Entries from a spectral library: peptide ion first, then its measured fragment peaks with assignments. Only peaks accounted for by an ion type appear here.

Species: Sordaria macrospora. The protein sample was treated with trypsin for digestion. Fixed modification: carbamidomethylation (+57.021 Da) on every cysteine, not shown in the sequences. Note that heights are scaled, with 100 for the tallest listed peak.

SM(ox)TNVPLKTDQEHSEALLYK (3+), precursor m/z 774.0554
1771.893, 8 (y15) / 1561.779, 9 (y13) / 1433.697, 32 (y12) / 1360.627, 8 (b12) / 1332.649, 17 (y11)
1217.605, 13 (y10) / 1089.553, 10 (y9) / 1043.538, 29 (y18^2+) / 960.520, 20 (y8) / 949.465, 20 (b17^2+)
935.991, 12 (y16^2+) / 892.906, 12 (b16^2+) / 886.467, 100 (y15^2+) / 877.458, 10 (y15-H2O^2+) / 823.455, 29 (y7)
781.395, 19 (y13^2+) / 607.378, 9 (y5) / 555.315, 10 (PLKTD internal) / 549.234, 33 (b5) / 531.223, 13 (b5-H2O)
521.239, 10 (a5) / 485.234, 15 (b5-CH4SO) / 450.162, 19 (b4) / 432.155, 15 (b4-H2O) / 423.260, 20 (y3)
339.239, 12 (PLK internal) / 336.120, 15 (b3) / 315.166, 10 (TNV internal) / 310.176, 42 (y2) / 235.074, 54 (b2)
216.098, 24 (TN internal)
Probability: 99%

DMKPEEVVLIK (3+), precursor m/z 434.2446
926.559, 30 (y8) / 829.375, 13 (b7) / 730.306, 65 (b6) / 712.295, 19 (b6-H2O) / 601.265, 15 (b5)
571.419, 30 (y5) / 527.831, 22 (y9^2+) / 484.238, 20 (KPEE internal) / 472.348, 81 (y4) / 455.212, 16 (PEEV internal)
373.281, 66 (y3) / 356.144, 34 (PEE internal) / 312.227, 16 (VVL internal) / 260.197, 63 (y2) / 227.102, 14 (PE internal)
226.155, 12 (KP internal) / 219.080, 52 (a2) / 213.160, 30 (VL internal) / 199.145, 14 (VV internal) / 185.165, 18 (VL-CO internal)
147.113, 81 (y1) / 130.086, 38 (y1-NH3) / 129.102, 100 (y1-H2O) / 102.054, 28 (E immonium)
Probability: 99%

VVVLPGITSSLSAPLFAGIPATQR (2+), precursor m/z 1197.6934
1984.079, 70 (y20) / 1886.999, 8 (y19) / 1716.903, 10 (y17) / 1328.732, 51 (y13) / 1241.688, 31 (y12)
1170.665, 100 (y11) / 813.450, 8 (y8) / 742.412, 11 (y7) / 572.316, 68 (y5) / 565.367, 5 (b6)
381.250, 7 (LPGI internal) / 298.212, 53 (b3) / 199.144, 33 (b2)
Probability: 99%

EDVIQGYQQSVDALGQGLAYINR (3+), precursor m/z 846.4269
1290.670, 13 (y12) / 1175.659, 12 (y11) / 1104.615, 20 (y10) / 991.532, 100 (y9) / 974.499, 7 (y9-NH3)
934.514, 20 (y8) / 933.427, 5 (b8) / 917.474, 6 (y8-NH3) / 806.453, 60 (y7) / 805.370, 6 (b7)
749.432, 17 (y6) / 636.346, 42 (y5) / 624.296, 4 (b6-H2O) / 585.290, 9 (b5) / 565.310, 29 (y4)
477.209, 4 (QGYQ internal) / 457.229, 9 (b4) / 439.218, 6 (b4-H2O) / 429.234, 3 (a4) / 402.246, 12 (y3)
349.150, 4 (QGY internal) / 344.145, 28 (b3) / 326.134, 7 (b3-H2O) / 302.135, 4 (SVD internal) / 289.161, 10 (y2)
272.135, 4 (y2-NH3) / 257.125, 4 (QQ internal) / 245.077, 14 (b2) / 242.149, 5 (IQ internal) / 186.087, 3 (QG internal)
Probability: 99%